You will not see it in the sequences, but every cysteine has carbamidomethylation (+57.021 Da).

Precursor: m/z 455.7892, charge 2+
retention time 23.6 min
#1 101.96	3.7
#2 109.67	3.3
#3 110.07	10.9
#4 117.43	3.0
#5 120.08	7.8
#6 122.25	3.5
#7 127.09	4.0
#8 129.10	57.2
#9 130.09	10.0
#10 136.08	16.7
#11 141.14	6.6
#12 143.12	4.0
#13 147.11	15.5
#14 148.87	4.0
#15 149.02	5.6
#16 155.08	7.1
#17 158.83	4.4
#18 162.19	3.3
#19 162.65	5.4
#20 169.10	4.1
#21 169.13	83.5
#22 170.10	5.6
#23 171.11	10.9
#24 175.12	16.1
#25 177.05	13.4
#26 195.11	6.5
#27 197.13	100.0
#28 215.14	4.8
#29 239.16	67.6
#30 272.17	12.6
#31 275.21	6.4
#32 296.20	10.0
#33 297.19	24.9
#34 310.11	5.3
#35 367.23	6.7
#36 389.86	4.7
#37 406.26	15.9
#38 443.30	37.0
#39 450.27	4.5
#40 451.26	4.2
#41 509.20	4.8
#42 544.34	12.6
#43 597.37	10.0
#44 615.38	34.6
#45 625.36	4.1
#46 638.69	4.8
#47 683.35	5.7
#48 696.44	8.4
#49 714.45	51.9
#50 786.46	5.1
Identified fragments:
- 197.13: b2
- 169.13: a2
- 129.10: y1-H2O
- 714.45: y7
- 443.30: y4
- 615.38: y6
- 297.19: internal PAK
- 147.11: y1
- 544.34: y5
- 171.11: internal AV
- 130.09: y1-NH3
- 296.20: b3
- 597.37: y6-H2O
- 696.44: y7-H2O
- 367.23: b4
- 275.21: y2
- 450.27: b5-H2O
- 169.10: internal PA
- 143.12: internal AV-CO
Top candidate: (+26)-VAVATPAKK [0.55]; else another sequence or form [0.45]
Observed mass: 909.564 Da

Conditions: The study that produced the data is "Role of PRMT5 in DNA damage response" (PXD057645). Sample origin: Homo sapiens. The protein sample was treated with trypsin for digestion. Instrument and fragmentation method: Orbitrap Exploris 240, HCD.